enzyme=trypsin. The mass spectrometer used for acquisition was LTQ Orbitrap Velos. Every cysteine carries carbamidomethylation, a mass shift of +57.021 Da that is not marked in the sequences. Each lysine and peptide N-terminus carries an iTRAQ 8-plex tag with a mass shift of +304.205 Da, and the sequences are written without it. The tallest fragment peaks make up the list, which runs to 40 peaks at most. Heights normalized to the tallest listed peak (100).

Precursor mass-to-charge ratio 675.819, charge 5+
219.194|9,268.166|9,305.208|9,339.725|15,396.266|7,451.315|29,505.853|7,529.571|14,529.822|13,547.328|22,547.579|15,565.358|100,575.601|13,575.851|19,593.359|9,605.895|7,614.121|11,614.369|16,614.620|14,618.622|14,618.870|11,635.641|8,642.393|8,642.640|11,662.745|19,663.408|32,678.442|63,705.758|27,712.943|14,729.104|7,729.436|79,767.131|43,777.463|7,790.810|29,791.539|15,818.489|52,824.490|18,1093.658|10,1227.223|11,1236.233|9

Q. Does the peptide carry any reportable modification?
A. Negative.

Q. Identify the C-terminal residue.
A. Lysine [K].

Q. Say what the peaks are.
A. y1+ +K 451.32 | y2+ +N 565.36 | y3+ +L 678.44 | y3++ 339.73 | y4++ +I 396.27 | b6++ 505.85 | b8++ +AE 605.90 | b9++ +D 663.41 | b10++ +V 712.94 | b11++ +E 777.46 | b12+++ +K 662.75 | b13+++ +E 705.76 | b14++ +A 1093.66 | b14+++ 729.44 | b15+++ +L 767.13 | b16+++ +A 790.81 | b17++ +T 1236.23 | b17+++ 824.49 | b17-H2O++ 1227.22

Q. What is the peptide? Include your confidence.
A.
1) RPLLIIAEDVEKEALATLILNK (99%)

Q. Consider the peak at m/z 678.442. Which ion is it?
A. Assignment for m/z 678.442: y3+, i.e. the last 3 residues (LNK), charge 1+.